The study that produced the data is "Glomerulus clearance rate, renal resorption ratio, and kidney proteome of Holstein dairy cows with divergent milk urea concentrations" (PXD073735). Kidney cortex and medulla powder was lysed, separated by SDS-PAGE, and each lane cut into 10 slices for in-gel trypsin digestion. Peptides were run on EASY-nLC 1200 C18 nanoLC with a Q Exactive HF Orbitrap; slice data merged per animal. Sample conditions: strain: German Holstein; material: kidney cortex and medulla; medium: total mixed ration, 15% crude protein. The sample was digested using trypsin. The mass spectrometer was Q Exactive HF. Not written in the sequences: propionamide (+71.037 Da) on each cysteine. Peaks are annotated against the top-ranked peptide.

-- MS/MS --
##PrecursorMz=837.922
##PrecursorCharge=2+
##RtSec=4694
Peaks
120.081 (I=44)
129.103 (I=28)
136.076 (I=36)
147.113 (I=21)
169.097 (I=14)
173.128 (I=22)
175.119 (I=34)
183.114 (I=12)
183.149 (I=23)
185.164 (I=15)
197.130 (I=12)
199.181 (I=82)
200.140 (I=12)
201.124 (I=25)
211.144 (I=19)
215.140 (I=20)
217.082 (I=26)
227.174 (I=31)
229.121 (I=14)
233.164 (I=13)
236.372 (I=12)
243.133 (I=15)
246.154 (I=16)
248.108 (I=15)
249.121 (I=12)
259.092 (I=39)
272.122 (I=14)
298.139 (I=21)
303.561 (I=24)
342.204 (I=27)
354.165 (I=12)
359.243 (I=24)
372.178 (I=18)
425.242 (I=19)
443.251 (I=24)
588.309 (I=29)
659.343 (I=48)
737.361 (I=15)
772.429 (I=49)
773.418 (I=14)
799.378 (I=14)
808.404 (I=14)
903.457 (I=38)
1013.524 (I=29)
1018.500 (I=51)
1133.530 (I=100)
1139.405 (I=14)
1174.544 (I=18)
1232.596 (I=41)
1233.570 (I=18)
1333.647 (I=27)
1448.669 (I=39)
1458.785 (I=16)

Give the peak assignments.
{"y1+": 175.119, "y2+": 246.154, "y3+": 359.243, "y5+": 588.309, "y6+": 659.343, "y7+": 772.429, "y8+": 903.457, "y9+": 1018.500, "y10+": 1133.530, "y11+": 1232.596, "y12+": 1333.647, "y13+": 1448.669, "b2+": 227.174, "b3+": 342.204, "b4+": 443.251, "b4-H2O+": 425.242, "a2+": 199.181, "TV-CO internal": 173.128, "TV-H2O internal": 183.114, "TV internal": 201.124, "DT internal": 217.082, "LD internal": 229.121}

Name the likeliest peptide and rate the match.
LLDTVDDMLANDIAR - very strong, 99%

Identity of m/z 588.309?
m/z 588.309 is identified as y5+, representing the last 5 residues (NDIAR), charge 1+.

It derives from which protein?
EH domain-containing protein 1 (EHD1, Q5E9R3), residues 378 to 392.